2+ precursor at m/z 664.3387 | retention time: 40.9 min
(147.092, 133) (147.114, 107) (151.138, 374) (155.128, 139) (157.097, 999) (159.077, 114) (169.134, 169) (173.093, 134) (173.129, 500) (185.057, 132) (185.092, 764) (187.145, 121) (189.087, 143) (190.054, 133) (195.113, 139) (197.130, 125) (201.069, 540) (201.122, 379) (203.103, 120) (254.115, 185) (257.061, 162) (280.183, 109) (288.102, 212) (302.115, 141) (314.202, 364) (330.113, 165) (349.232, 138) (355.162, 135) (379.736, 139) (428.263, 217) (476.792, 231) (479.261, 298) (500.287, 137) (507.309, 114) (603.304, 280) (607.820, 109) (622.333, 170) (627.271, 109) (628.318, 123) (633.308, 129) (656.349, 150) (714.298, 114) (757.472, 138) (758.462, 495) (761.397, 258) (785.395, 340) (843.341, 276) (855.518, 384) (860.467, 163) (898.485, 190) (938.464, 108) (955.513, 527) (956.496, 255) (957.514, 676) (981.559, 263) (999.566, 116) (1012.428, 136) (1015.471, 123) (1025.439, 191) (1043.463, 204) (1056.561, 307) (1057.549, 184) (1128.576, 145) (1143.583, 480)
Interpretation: SPSTGLYDNLEK(+4.03) (high)
Modifications: a SILAC label on K12 | Formula: C57H86[2H]4N14O22 | Calculated monoisotopic mass: 1326.6605 Da | Mass error: +1.8 ppm | Intensity explained: 32% | Backbone bonds with an ion: 9 of 11 | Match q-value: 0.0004 | Precursor neutral mass: 1326.663 Da | Order not fixed by the main ion series: S1-P2, N9-L10
Explained peaks:
(147.092, 133)[none] (147.114, 107)[none] (151.138, 374)[y1+] (155.128, 139)[none] (157.097, 999)[a2+] (159.077, 114)[none] (169.134, 169)[none] (173.093, 134)[none] (173.129, 500)[none] (185.057, 132)[none] (185.092, 764)[b2+] (187.145, 121)[none] (189.087, 143)[none] (190.054, 133)[none] (195.113, 139)[none] (197.130, 125)[none] (201.069, 540)[none] (201.122, 379)[none] (203.103, 120)[none] (254.115, 185)[b3-H2O+] (257.061, 162)[none] (280.183, 109)[y2+] (288.102, 212)[none] (302.115, 141)[none] (314.202, 364)[none] (330.113, 165)[none] (349.232, 138)[none] (355.162, 135)[b4-H2O+] (379.736, 139)[none] (428.263, 217)[none] (476.792, 231)[none] (479.261, 298)[none] (500.287, 137)[none] (507.309, 114)[y4+] (603.304, 280)[none] (607.820, 109)[none] (622.333, 170)[y5+] (627.271, 109)[none] (628.318, 123)[none] (633.308, 129)[none] (656.349, 150)[none] (714.298, 114)[none] (757.472, 138)[none] (758.462, 495)[none] (761.397, 258)[none] (785.395, 340)[y6+] (843.341, 276)[none] (855.518, 384)[none] (860.467, 163)[none] (898.485, 190)[y7+] (938.464, 108)[y8-NH3+] (955.513, 527)[y8+] (956.496, 255)[none] (957.514, 676)[none] (981.559, 263)[none] (999.566, 116)[none] (1012.428, 136)[none] (1015.471, 123)[none] (1025.439, 191)[none] (1043.463, 204)[none] (1056.561, 307)[y9+] (1057.549, 184)[none] (1128.576, 145)[none] (1143.583, 480)[y10+]

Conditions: This sample is of Homo sapiens origin. The study asks how cells tolerate RNA damage caused by the chemotherapeutic nucleoside analogue azacytidine, and identifies RNF25 as a resistance factor and GCN1/GCN2 as mediators of the integrated stress response. Triple-SILAC-labelled HAP1 cells of different genotypes (control AAVS, RNF25, GCN1 or GCN2 knockout) were treated with cytidine or azacytidine for 4 hours. Labels were pooled, and ubiquitylome (diGly) and phosphoproteome enrichments were analysed. Sample conditions: strain: HAP1; material: cells; dose: 5 µM; time: 4 hours; extract: diGly (ubiquitin remnant) peptide enrichment. The enzyme used for digestion was trypsin. Tandem mass spectra were obtained on Q Exactive Plus by means of HCD fragmentation.